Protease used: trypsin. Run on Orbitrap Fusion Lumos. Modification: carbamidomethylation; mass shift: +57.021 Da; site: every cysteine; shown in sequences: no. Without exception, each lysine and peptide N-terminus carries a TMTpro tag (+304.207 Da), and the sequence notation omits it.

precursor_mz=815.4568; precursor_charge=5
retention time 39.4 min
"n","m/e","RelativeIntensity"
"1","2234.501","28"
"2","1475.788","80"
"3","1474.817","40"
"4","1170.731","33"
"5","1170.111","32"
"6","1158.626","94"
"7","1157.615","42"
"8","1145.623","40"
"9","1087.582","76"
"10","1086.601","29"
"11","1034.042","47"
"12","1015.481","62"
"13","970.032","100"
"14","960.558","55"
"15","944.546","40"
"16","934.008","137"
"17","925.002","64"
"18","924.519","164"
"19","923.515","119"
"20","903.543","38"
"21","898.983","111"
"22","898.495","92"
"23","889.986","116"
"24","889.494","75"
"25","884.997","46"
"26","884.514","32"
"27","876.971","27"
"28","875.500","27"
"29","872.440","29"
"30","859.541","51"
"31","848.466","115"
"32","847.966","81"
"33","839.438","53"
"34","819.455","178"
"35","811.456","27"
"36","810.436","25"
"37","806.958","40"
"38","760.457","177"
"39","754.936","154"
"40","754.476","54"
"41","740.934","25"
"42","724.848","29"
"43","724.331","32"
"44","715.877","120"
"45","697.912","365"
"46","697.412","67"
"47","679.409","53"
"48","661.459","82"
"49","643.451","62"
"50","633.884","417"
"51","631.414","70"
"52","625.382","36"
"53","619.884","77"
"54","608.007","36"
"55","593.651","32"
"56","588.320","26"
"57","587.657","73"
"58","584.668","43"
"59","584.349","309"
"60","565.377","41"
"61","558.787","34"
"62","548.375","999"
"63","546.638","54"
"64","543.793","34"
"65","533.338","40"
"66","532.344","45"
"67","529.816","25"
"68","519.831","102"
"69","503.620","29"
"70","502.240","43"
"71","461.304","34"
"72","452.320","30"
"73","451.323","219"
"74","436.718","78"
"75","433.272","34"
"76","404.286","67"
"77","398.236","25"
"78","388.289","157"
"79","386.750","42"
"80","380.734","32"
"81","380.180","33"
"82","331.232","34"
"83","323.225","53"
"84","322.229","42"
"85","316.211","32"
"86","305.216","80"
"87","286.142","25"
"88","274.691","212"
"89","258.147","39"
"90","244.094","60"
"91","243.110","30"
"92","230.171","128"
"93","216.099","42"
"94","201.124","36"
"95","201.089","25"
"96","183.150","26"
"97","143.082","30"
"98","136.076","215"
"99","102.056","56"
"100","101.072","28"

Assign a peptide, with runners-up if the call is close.
VSKDEVQNEGTAAESDSPLKEDGLLPK (99%)

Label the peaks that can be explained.
101.072 → Imm-Q
102.056 → Imm-E
143.082 → int(AA)
201.089 → int(AE)
216.099 → int(NE-CO)
243.110 → int(QN)
244.094 → int(NE)
274.691 → y2 2+
286.142 → int(DGL)
305.216 → whole tag
331.232 → y3 2+
404.286 → b1
451.323 → y1
519.831 → b4 2+
548.375 → y2
584.349 → b5 2+
633.884 → b6 2+
643.451 → y3-H2O
661.459 → y3
697.912 → b7 2+
754.476 → y8 2+
754.936 → b8 2+
819.455 → b9 2+
847.966 → b10 2+
848.466 → b10 2+ 13C
859.541 → y10 2+
889.494 → b11-H2O 2+
889.986 → b11-NH3 2+
898.495 → b11 2+
925.002 → b12-H2O 2+
934.008 → b12 2+
944.546 → int(PLKEDG)
1034.042 → b14 2+